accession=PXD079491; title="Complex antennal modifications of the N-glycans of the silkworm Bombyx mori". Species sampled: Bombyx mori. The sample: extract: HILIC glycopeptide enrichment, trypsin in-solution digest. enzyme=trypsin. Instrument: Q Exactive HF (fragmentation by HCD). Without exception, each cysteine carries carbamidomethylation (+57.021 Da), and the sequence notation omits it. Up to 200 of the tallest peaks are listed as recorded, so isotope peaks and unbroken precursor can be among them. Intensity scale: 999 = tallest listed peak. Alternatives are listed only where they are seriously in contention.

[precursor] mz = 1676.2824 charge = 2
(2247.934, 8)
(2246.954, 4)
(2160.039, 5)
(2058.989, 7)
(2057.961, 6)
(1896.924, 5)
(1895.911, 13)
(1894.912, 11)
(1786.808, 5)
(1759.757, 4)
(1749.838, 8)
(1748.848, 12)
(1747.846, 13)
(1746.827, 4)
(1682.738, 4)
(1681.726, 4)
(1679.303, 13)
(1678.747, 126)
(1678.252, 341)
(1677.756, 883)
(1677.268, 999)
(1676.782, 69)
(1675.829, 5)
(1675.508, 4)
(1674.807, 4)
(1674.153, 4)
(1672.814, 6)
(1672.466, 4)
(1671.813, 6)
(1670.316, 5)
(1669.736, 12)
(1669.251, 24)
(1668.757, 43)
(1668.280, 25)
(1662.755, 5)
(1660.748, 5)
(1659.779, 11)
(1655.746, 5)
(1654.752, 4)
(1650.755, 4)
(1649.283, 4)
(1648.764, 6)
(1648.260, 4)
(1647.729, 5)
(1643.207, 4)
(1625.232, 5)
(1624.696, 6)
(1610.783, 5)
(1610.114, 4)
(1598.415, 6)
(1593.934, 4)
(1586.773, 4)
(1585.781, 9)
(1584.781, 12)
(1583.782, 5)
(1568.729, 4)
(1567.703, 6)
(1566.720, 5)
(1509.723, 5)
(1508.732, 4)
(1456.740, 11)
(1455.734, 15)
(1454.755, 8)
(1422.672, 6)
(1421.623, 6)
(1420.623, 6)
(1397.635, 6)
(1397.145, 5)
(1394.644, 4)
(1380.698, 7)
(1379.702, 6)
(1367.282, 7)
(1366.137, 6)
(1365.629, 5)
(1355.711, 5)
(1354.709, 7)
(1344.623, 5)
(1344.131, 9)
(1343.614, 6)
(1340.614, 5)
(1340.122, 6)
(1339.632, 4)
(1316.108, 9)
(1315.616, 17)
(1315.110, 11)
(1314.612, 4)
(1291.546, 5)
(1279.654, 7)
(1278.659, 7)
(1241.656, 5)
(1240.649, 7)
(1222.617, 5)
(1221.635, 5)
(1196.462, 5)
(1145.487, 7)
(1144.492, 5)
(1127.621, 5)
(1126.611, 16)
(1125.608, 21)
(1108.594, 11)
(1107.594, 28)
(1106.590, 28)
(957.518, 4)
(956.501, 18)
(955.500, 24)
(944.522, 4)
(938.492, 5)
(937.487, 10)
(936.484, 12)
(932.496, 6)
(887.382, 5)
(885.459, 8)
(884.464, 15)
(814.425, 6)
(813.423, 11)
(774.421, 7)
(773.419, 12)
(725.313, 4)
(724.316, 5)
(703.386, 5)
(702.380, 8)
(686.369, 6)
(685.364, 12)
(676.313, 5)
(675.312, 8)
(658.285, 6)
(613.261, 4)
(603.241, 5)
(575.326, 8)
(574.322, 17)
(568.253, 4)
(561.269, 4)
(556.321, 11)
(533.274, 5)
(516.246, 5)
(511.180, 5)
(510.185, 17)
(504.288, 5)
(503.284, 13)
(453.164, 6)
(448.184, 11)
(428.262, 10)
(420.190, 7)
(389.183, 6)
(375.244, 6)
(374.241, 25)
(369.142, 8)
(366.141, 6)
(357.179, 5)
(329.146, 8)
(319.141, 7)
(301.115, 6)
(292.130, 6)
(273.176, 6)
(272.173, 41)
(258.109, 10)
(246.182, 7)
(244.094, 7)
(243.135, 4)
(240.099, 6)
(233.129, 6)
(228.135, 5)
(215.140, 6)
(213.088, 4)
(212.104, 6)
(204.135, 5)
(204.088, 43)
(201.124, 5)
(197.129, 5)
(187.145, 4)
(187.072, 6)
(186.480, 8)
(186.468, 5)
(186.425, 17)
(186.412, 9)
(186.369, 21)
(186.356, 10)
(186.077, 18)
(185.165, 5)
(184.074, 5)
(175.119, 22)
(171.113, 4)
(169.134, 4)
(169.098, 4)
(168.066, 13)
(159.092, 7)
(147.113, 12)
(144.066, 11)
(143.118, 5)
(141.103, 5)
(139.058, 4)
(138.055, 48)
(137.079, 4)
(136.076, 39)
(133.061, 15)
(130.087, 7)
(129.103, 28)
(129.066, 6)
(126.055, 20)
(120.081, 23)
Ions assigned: 120.081 imm F, 136.076 imm Y, 137.079 imm Y isotope, 175.119 y1, 272.173 y2, 273.176 y2 isotope, 301.115 int GNE, 319.141 b3, 329.146 int AQE, 357.179 int NEI, 420.190 a4, 428.262 y4, 448.184 b4, 533.274 a5, 556.321 y5, 561.269 b5, 658.285 b6-NH3, 675.312 b6, 676.313 b6 isotope, 685.364 y6, 686.369 y6 isotope, 813.423 y7, 814.425 y7 isotope, 884.464 y8, 955.500 y9, 956.501 y9 isotope, 1107.594 y11-H2O, 1108.594 y11-H2O isotope, 1125.608 y11, 1126.611 y11 isotope, 1127.621 y11 2nd isotope, 1221.635 y12-H2O, 1222.617 y12-NH3, 1583.782 y15
Peptide call: FGNEINPDGSYTYFYETNNGIAAQEQGVPR
How sure: near certain, 99%
Competing matches: -
Error: +11.5 ppm
Share of listed intensity explained: 10%
Species: Bombyx mori